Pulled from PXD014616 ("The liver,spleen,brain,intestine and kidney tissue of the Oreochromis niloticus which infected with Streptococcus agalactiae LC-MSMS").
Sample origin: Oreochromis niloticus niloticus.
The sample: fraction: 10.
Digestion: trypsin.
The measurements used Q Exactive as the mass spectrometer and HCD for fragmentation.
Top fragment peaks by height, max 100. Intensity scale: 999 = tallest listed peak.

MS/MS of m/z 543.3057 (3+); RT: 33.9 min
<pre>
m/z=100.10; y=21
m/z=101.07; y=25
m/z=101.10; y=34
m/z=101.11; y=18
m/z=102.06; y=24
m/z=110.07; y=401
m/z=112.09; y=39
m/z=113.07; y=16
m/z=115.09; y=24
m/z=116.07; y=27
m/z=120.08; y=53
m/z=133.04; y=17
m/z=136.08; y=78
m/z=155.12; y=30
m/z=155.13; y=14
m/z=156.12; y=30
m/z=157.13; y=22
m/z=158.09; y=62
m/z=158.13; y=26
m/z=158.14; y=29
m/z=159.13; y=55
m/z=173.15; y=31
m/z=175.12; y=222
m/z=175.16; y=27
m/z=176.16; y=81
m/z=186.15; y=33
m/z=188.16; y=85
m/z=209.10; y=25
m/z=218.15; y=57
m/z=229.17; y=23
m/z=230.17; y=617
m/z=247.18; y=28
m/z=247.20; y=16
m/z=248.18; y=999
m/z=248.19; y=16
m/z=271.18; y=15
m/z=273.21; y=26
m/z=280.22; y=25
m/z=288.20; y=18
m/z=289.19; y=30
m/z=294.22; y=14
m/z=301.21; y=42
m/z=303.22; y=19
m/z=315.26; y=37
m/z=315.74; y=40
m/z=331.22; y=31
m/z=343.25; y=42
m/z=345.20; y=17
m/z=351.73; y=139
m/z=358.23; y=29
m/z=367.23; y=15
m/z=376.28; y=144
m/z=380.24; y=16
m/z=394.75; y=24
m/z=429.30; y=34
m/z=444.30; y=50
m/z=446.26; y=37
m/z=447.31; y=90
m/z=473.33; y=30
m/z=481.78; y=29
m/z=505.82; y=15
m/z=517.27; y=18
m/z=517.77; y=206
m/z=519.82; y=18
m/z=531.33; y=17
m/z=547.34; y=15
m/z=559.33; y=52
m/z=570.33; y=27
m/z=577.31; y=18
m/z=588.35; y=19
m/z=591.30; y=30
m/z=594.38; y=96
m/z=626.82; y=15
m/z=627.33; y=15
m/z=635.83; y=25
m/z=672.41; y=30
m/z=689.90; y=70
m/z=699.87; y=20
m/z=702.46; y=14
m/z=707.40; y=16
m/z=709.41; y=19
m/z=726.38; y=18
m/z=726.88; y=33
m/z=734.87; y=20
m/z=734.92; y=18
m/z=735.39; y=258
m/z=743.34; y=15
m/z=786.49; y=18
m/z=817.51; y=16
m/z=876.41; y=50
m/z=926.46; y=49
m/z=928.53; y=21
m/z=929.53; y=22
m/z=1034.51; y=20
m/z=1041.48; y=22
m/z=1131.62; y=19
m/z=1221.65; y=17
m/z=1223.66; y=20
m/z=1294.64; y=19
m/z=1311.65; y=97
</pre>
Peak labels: 376.28 = y1+, 447.31 = y2+, 594.38 = y3+, 709.41 = y4+, 926.46 = y6+, 1041.48 = y7+, 294.22 = b1++, 702.46 = b2+, 351.73 = b2++, 380.24 = b3++, 517.77 = b5++, 591.30 = b6++, 626.82 = b7++, 429.30 = y2-H2O+, 120.08 = imm F, 133.04 = imm C(cam), 230.17 = intact tag, 627.33 = b7++ isotope
Candidate sequences:
1. (+229.16)-K(+229.16)DGC(+57.02)DFAK(+229.16), probability 99%
Mods: a TMT 6/10/11-plex tag on the N-terminus, a TMT 6/10/11-plex tag on K1, carbamidomethylation on C4 and a TMT 6/10/11-plex tag on K8 | Calculated monoisotopic mass: 1626.9008 Da | Precursor error: -3.4 ppm | Bonds covered: 7 of 7 | Source protein: Fructose-bisphosphate aldolase (ALDOB, A0A669CWB8) | Residues: 195-202 | Organism: Oreochromis niloticus | Observed mass: 1626.895 Da | Order not fixed by the main ion series: none